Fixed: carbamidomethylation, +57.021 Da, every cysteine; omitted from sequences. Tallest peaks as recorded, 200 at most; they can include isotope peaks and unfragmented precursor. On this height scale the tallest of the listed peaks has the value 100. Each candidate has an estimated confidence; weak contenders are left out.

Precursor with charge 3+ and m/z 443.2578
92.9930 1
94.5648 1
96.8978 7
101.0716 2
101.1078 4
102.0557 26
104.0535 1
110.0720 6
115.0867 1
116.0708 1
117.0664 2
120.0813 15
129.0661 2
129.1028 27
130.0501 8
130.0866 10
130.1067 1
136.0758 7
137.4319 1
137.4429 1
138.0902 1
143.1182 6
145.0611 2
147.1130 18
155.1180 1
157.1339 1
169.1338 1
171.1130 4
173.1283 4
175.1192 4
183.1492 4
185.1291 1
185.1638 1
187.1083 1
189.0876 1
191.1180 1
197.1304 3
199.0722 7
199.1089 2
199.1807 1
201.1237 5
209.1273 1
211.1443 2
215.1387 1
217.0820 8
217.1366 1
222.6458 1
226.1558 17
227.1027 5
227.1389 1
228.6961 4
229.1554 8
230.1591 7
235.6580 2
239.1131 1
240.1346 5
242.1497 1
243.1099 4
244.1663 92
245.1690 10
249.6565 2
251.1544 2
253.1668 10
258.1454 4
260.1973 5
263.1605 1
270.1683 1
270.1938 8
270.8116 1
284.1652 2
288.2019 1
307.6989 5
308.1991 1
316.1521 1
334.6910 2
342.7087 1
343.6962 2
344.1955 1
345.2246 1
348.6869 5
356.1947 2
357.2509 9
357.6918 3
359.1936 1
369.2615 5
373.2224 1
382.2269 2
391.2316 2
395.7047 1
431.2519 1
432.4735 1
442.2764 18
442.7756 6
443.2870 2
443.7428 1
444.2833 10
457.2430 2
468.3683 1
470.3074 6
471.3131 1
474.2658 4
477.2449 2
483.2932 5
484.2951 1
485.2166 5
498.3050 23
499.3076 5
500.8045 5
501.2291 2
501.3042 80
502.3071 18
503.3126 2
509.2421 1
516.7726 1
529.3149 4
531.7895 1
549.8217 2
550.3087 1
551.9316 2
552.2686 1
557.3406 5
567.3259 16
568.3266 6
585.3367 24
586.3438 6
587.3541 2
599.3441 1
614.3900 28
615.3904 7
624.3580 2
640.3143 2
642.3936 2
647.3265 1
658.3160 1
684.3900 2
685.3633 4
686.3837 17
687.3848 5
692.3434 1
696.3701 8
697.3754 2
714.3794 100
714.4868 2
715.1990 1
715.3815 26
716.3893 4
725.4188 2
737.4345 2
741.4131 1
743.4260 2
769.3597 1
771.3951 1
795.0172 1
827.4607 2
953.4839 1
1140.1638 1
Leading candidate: LRVESELGSLPK
Est. probability: 0.99
Molecular formula: C58H102N16O19 | Precursor mass error: +0.6 ppm | Explained intensity: 75% | Cleavages seen: 10 of 11 | Measured neutral mass: 1326.752 Da | Residues whose order the peaks leave open: L1-R2
Peaks accounted for:
| m/z | ion |
|---|---|
| 101.1078 | Imm-K |
| 102.0557 | Imm-E |
| 117.0664 | internal GS-CO |
| 129.1028 | y1-H2O |
| 130.0866 | y1-NH3 |
| 130.1067 | y1-H2O M+1 |
| 143.1182 | internal LG-CO |
| 145.0611 | internal GS |
| 147.1130 | y1 |
| 171.1130 | internal LG |
| 173.1283 | internal SL-CO |
| 183.1492 | internal LP-CO |
| 189.0876 | internal ES-CO |
| 199.0722 | internal ES-H2O |
| 201.1237 | internal SL |
| 211.1443 | internal LP |
| 217.0820 | internal ES |
| 222.6458 | y4++ |
| 226.1558 | y2-H2O |
| 227.1389 | y2-NH3 |
| 240.1346 | internal LGS-H2O |
| 242.1497 | y5-H2O++ |
| 244.1663 | y2 |
| 245.1690 | y2 M+1 |
| 249.6565 | b4++ |
| 251.1544 | y5++ |
| 253.1668 | b2-NH3 |
| 258.1454 | internal LGS |
| 270.1938 | b2 |
| 284.1652 | b5-H2O++ |
| 307.6989 | y6++ |
| 308.1991 | y6++ M+1 |
| 316.1521 | internal VES |
| 348.6869 | b6-H2O++ |
| 357.2509 | y3 |
| 357.6918 | b6++ |
| 369.2615 | b3 |
| 470.3074 | a4 |
| 471.3131 | a4 M+1 |
| 483.2932 | y5-H2O |
| 484.2951 | y5-H2O M+1 |
| 498.3050 | b4 |
| 499.3076 | b4 M+1 |
| 501.3042 | y5 |
| 502.3071 | y5 M+1 |
| 503.3126 | y5 M+2 |
| 557.3406 | a5 |
| 567.3259 | b5-H2O |
| 568.3266 | b5-H2O M+1 |
| 585.3367 | b5 |
| 586.3438 | b5 M+1 |
| 614.3900 | y6 |
| 615.3904 | y6 M+1 |
| 686.3837 | a6 |
| 687.3848 | a6 M+1 |
| 696.3701 | b6-H2O |
| 697.3754 | b6-H2O M+1 |
| 714.3794 | b6 |
| 715.3815 | b6 M+1 |
| 716.3893 | b6 M+2 |
| 725.4188 | y7-H2O |
| 743.4260 | y7 |
| 827.4607 | b7 |

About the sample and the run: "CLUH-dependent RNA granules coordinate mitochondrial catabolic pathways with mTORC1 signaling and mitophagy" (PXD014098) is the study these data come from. This sample is of Mus musculus origin. The sample was digested using trypsin. Precursors were fragmented using HCD; instrument: Q Exactive.